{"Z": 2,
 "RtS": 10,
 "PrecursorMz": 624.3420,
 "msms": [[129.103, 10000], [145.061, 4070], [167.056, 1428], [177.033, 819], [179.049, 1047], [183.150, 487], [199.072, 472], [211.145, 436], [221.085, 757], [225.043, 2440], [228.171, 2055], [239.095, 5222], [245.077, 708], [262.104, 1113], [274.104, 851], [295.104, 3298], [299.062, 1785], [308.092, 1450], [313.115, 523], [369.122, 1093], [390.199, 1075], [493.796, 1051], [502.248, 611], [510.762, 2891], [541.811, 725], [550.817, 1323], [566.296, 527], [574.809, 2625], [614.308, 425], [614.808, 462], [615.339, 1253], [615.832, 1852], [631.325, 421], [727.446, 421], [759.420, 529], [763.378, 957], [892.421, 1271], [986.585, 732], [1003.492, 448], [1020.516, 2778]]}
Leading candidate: VKKENKMKNE - very strong
Explained intensity: 40%
Precursor neutral mass: 1246.669 Da
Annotated peaks: 262.104: y2 | 390.199: y3 | 763.378: y6 | 892.421: y7 | 1020.516: y8 | 510.762: y8++ | 574.809: y9++ | 228.171: b2 | 727.446: b6 | 986.585: b8 | 493.796: b8++ | 550.817: b9++ | 245.077: y2-NH3 | 631.325: y5-H2O | 1003.492: y8-NH3 | 502.248: y8-NH3++ | 566.296: y9-NH3++ | 211.145: b2-NH3 | 541.811: b9-H2O++ | 615.339: precursor-H2O++ | 615.832: precursor-NH3++

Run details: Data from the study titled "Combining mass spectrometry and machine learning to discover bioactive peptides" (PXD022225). The sample was prepared from Mus musculus. Enzyme field: none; sample not digested. How were the ions fragmented? By HCD.